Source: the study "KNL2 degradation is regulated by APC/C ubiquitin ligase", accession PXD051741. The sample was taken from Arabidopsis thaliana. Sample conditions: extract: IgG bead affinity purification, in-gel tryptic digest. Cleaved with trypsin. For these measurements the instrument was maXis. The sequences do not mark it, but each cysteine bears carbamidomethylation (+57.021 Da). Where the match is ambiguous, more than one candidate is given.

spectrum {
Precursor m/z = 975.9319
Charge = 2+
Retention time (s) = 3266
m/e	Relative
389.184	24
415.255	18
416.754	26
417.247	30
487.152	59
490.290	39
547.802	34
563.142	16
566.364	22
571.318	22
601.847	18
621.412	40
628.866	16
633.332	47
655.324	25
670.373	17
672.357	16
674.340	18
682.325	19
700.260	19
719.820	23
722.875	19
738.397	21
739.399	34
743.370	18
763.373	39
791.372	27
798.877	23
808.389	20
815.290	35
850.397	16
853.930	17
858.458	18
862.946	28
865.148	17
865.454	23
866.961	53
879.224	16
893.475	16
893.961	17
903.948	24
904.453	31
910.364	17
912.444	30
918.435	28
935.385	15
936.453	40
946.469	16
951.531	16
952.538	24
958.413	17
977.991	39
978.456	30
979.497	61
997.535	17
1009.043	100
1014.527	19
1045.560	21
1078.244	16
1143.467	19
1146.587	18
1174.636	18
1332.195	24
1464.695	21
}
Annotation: 487.152 y4, 700.260 y6, 791.372 b7-NH3, 808.389 b7, 815.290 y7, 910.364 y8-H2O, 918.435 b8-H2O, 936.453 b8, 1143.467 y10, 1464.695 b13
Top candidate: YFANQALQSIDNVM(ox)M(ox)SS
Conf.: probable, 90%
Calculated monoisotopic mass: 1949.8499 Da
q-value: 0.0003
Neutral mass: 1949.849 Da
Order taken from the database: Y1-L7, S9-I10, N12-V13, M14-S17